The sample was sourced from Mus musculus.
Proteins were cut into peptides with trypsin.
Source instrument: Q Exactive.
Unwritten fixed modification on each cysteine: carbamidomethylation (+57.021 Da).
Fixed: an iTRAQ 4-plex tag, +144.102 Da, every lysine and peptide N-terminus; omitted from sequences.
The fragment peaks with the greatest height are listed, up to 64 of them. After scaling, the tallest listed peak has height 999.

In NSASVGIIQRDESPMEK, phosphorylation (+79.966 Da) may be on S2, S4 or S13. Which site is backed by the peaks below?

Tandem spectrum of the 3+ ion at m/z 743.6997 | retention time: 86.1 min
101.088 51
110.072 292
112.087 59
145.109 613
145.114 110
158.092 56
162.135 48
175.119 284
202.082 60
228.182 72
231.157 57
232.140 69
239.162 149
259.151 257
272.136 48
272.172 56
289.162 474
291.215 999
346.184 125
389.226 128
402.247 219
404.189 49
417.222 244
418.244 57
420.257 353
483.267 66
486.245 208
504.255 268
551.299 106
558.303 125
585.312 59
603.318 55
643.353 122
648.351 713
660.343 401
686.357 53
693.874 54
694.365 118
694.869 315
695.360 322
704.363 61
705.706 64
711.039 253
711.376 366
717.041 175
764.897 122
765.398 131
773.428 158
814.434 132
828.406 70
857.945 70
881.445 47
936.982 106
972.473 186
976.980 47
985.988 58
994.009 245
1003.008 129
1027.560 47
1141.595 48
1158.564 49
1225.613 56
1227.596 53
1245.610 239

It sits on S13: NSASVGIIQRDES[Phospho]PMEK. Ion evidence (b4+ at 504.255, b6+ at 660.343 and b7+ at 773.428) fits S13, not S4. There is a fit between b3+ at 417.222, b4+ at 504.255 and b6+ at 660.343 and S13, and none between b3+ at 417.222, b4+ at 504.255 and b6+ at 660.343 and S2.

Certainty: 99%
Assignments: {"y1+": 291.215, "y2+": 420.257, "y3+": 551.299, "y4+": 648.351, "b1+": 259.151, "b2+": 346.184, "b3+": 417.222, "b4+": 504.255, "b5+": 603.318, "b6+": 660.343, "b7+": 773.428, "b11++": 643.353, "y2-H2O+": 402.247, "y9-H3PO4+": 1245.610, "y12-H3PO4++": 764.897, "y13-H3PO4++": 814.434, "y14-H3PO4++": 857.945, "y16-H3PO4++": 936.982, "b4-H2O+": 486.245, "b5-H2O+": 585.312, "a1+": 231.157, "a3+": 389.226, "prec-H3PO4+++": 711.039, "RD internal": 272.136, "immonium R-NH3": 112.087, "whole tag": 145.109, "prec-H3PO4+++ isotope": 711.376, "y12-H3PO4++ isotope": 765.398}